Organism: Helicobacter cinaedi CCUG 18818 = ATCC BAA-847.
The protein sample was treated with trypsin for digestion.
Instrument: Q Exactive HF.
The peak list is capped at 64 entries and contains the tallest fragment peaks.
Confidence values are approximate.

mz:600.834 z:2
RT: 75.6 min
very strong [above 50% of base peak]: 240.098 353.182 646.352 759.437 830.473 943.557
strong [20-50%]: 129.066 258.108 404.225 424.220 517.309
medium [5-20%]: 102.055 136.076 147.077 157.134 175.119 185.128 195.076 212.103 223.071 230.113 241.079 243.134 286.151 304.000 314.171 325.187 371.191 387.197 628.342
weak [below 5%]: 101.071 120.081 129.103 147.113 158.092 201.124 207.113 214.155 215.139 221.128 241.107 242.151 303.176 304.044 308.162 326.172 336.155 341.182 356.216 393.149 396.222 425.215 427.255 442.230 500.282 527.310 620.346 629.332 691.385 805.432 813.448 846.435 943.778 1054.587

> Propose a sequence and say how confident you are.
* EQLALEITQR | 0.99

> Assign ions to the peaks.
y1 175.119
y2 303.176
y3 404.225
y4 517.309
y5 646.352
y6 759.437
y7 830.473
y8 943.557
b2 258.108
b3 371.191
b4 442.230
y1-NH3 158.092
y2-NH3 286.151
y3-NH3 387.197
y4-NH3 500.282
y5-H2O 628.342
y5-NH3 629.332
y7-NH3 813.448
y9-NH3 1054.587
y9-H2O++ 527.310
b2-H2O 240.098
b2-NH3 241.079
b3-H2O 353.182
b4-H2O 424.220
a1 102.055
a2 230.113
int(LA-CO) 157.134
int(LA) 185.128
int(QL-CO) 214.155
int(IT) 215.139
int(QL) 242.151
int(LE) 243.134
int(ALE) 314.171
int(LEI) 356.216
int(LALE) 427.255
Imm-Q 101.071

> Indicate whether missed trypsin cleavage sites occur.
None present.

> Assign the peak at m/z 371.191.
m/z 371.191 corresponds to b3, i.e. the first 3 residues (EQL), charge 1+.

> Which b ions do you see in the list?
b2, b3 and b4.

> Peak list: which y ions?
y1, y2, y3, y4, y5, y6, y7 and y8.